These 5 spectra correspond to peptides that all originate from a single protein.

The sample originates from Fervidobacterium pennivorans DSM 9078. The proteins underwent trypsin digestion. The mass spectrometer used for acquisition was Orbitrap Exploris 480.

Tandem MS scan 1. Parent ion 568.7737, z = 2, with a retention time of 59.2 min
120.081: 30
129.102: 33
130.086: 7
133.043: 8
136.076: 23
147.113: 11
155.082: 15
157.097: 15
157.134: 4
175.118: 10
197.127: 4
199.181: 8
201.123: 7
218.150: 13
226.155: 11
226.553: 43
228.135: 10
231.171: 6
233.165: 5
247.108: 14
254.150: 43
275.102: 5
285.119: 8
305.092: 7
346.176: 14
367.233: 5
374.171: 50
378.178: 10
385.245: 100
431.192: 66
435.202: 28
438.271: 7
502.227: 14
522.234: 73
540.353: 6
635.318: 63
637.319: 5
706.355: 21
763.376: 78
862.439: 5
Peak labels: y1 +K = 147.11 | y2 +A = 218.15 | y3 +C[+57.0215] = 378.18 | y4 +G = 435.20 | y5 +S = 522.23 | y6 +L = 635.32 | y7 +A = 706.36 | y8 +G = 763.38 | y9 +V = 862.44 | b2 +[-17.0265]-QY = 275.10 | b3 +V = 374.17 | b4 +G = 431.19 | b5 +A = 502.23 | y1-18 = 129.10 | y1-17 = 130.09 | y2-17 = 201.12 | a2 = 247.11 | a3 = 346.18 | int(VG) = 157.10 | int(VGA) = 228.14 | int(SGC[+57.0215]) = 305.09 | immonium C(cam) = 133.04 | immonium Y = 136.08
ID: [-17.0265]-QYVGALSGC[+57.0215]AK, 99%

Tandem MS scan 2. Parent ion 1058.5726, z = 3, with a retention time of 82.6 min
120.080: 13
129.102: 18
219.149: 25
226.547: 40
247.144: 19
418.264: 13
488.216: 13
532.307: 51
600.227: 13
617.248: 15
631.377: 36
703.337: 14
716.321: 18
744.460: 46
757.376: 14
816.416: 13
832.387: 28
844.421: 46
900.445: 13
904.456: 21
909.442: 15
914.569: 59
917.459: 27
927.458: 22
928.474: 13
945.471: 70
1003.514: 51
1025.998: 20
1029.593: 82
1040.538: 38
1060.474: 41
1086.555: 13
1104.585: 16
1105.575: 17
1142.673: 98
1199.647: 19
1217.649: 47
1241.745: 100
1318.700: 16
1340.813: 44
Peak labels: y4 = 418.26 | y5 +N = 532.31 | y6 +V = 631.38 | y7 +L = 744.46 | y9 +GI = 914.57 | y10 +D = 1029.59 | y11 +I = 1142.67 | y12 +V = 1241.75 | y13 +V = 1340.81 | b2 +VF = 247.14 | b8 = 904.46 | b9 +V = 1003.51 | b11 +TI = 1217.65 | b12 +T = 1318.70 | b17^2 = 917.46 | y1-18 = 129.10 | b10-18 = 1086.56 | b11-18 = 1199.65 | b16-17^2 = 844.42 | a2 = 219.15 | immonium F = 120.08
ID: VFTGQKENVTITTGNNEVVIDGILVNGTLK, 99%

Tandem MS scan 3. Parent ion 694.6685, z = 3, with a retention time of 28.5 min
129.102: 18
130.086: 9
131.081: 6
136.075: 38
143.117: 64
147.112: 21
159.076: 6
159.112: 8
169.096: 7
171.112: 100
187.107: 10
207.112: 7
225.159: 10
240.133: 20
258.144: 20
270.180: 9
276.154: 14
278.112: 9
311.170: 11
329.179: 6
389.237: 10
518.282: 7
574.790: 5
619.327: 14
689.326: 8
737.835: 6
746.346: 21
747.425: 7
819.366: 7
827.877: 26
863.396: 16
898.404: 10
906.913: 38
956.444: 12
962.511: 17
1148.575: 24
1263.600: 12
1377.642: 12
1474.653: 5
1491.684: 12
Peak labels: y1 +K = 147.11 | y2 +E = 276.15 | y3 +L = 389.24 | y4 +E = 518.28 | y5 +T = 619.33 | y6 +K = 747.43 | y8 +SQ = 962.51 | y10 +GE = 1148.58 | y10^2 = 574.79 | y11 +D = 1263.60 | y12 +N = 1377.64 | y12^2 = 689.33 | y13 +N = 1491.68 | y13^2 = 746.35 | y14^2 +Y = 827.88 | y15^2 +A = 863.40 | y16^2 +S = 906.91 | y17^2 +V = 956.44 | b2 +VA = 171.11 | b3 +V = 270.18 | y1-18 = 129.10 | y1-17 = 130.09 | y2-18 = 258.14 | y13-17 = 1474.65 | y13-17^2 = 737.84 | y14-17^2 = 819.37 | y16-17^2 = 898.40 | a2 = 143.12 | int(SA-28) = 131.08 | int(SA) = 159.08 | int(VS-28) = 159.11 | int(VS-18) = 169.10 | int(VS) = 187.11 | int(YN) = 278.11 | int(AVSA) = 329.18 | immonium Y = 136.08
ID: VAVSAYNNDGESQKTELEK, 99%

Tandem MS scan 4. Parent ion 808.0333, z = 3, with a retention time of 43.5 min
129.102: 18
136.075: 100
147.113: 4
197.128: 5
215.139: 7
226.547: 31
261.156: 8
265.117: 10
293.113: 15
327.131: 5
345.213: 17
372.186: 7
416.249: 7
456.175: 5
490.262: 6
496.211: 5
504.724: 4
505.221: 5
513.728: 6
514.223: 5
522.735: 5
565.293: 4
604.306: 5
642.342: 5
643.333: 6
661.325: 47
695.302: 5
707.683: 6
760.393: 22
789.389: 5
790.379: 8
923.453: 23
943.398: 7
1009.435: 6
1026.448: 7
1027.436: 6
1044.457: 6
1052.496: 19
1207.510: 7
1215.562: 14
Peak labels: y1 +K = 147.11 | y2 +N = 261.16 | y4 +TQ = 490.26 | y5 +N = 604.31 | y6 +G = 661.33 | y7 +V = 760.39 | y8 +Y = 923.45 | y9 +E = 1052.50 | y10 +Y = 1215.56 | y17^2 = 1026.45 | b8 = 943.40 | b9 +T = 1044.46 | b9^2 = 522.74 | b10 +Y = 1207.51 | y1-18 = 129.10 | y3-17 = 372.19 | b9-17 = 1027.44 | b9-18^2 = 513.73 | b9-17^2 = 514.22 | a2 = 215.14 | int(TY) = 265.12 | int(YE) = 293.11 | int(YY) = 327.13 | int(YYE) = 456.18 | immonium Y = 136.08
ID: ELKDNDNNTYYEYVGNTQNK, 99%

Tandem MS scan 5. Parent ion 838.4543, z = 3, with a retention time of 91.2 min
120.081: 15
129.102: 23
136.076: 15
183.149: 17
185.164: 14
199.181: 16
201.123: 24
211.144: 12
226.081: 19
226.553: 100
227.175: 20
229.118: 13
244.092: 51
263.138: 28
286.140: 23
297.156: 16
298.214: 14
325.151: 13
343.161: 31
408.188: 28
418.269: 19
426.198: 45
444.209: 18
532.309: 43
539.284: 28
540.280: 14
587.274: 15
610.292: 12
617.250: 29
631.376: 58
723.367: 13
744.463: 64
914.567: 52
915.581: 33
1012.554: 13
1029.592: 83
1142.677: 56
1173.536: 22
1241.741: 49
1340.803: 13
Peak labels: y4 = 418.27 | y5 +N = 532.31 | y6 +V = 631.38 | y7 +L = 744.46 | y9 +GI = 914.57 | y10 +D = 1029.59 | y11 +I = 1142.68 | y12 +V = 1241.74 | y13 +V = 1340.80 | b2 +EN = 244.09 | b3 +V = 343.16 | b4 +T = 444.21 | b11 = 1173.54 | y1-18 = 129.10 | y4-17^2 = 201.12 | b2-18 = 226.08 | b3-18 = 325.15 | b4-18 = 426.20 | b5-18 = 539.28 | int(IL-28) = 199.18 | int(IL) = 227.18 | int(EV) = 229.12 | int(IDG) = 286.14
ID: ENVTITTGNNEVVIDGILVNGTLK, 99%

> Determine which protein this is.
GLUG motif-containing protein (Ferpe_1998, H9UEV3).

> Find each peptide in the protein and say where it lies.
VFTGQKENVTITTGNNEVVIDGILVNGTLK (109-138), ENVTITTGNNEVVIDGILVNGTLK (115-138), ELKDNDNNTYYEYVGNTQNK (294-313), VAVSAYNNDGESQKTELEK (428-446), QYVGALSGCAK (565-575).

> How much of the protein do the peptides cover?
Together they cover 80 out of 785 residues (10%).